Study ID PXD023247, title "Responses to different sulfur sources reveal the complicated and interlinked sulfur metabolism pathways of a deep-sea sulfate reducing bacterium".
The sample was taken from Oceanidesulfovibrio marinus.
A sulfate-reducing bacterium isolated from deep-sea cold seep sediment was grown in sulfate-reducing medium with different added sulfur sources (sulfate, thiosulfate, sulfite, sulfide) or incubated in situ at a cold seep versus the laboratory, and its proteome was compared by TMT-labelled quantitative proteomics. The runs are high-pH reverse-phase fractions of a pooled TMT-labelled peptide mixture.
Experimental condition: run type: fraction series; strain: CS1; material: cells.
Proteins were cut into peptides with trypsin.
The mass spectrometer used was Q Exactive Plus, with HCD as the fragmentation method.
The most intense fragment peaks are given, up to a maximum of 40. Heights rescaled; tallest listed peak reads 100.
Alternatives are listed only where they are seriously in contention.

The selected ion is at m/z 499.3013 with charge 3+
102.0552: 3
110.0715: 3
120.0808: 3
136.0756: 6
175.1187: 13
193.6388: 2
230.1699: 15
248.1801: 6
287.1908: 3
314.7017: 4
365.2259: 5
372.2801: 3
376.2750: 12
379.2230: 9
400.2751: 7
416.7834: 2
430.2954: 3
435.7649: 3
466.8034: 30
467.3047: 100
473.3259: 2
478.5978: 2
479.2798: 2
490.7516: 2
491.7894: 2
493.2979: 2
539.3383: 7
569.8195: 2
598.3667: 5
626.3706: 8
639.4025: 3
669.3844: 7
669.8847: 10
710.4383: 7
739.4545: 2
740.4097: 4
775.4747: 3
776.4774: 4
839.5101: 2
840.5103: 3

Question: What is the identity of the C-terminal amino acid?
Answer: K (lysine).

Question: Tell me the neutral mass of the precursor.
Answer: 1494.882 Da, found by subtracting 1.00728 from the m/z and multiplying the difference by 3.

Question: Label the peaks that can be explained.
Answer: 376.2750 (y1); 539.3383 (y2); 626.3706 (y3); 739.4545 (y4); 193.6388 (b1++); 314.7017 (b3++); 379.2230 (b4++); 435.7649 (b5++); 479.2798 (b6++); 740.4097 (b4-NH3); 493.2979 (p-H2O+++); 102.0552 (immonium E); 136.0756 (immonium Y); 230.1699 (whole tag)

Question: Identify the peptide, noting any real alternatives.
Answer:
* [+229.1629]-RLEELSYK[+229.1629] [99%]

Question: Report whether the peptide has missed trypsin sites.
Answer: The sequence shows 1: after R1.

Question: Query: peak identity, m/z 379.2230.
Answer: The ion observed at m/z 379.2230 is b4++. It represents the first 4 residues (RLEE), charge 2+.

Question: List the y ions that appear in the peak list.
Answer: y1, y2, y3 and y4.